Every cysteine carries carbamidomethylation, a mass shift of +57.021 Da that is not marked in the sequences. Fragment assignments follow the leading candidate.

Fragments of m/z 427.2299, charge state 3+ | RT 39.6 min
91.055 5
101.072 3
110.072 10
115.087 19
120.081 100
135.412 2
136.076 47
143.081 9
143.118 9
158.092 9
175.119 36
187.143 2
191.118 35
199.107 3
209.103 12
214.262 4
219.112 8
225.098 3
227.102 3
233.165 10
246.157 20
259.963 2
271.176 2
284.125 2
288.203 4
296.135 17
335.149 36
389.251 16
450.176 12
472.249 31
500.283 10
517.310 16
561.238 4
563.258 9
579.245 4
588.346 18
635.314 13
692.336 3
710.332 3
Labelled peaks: y1 = 175.119, y2 = 288.203, y3 = 389.251, y4 = 517.310, y5 = 588.346, b2 = 209.103, b3 = 296.135, b7 = 692.336, y1-NH3 = 158.092, y2-NH3 = 271.176, y4-NH3 = 500.283, b6-H2O = 561.238, internal PEG = 284.125, imm(Q) = 101.072, imm(H) = 110.072
Likeliest peptide: AHSPEGLAQTLR [almost certain]
Formula: C54H90N18O18; Theoretical neutral mass: 1278.6680 Da; Mass error: -0.1 ppm; Intensity explained: 30%; Bonds covered: 7 of 11; Neutral mass: 1278.668 Da

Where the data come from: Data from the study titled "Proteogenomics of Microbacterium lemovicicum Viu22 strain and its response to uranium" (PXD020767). The sample analysed here came from Microbacterium sp. LEw-1055. Protein cleavage by trypsin. The measurements were made on Q Exactive HF.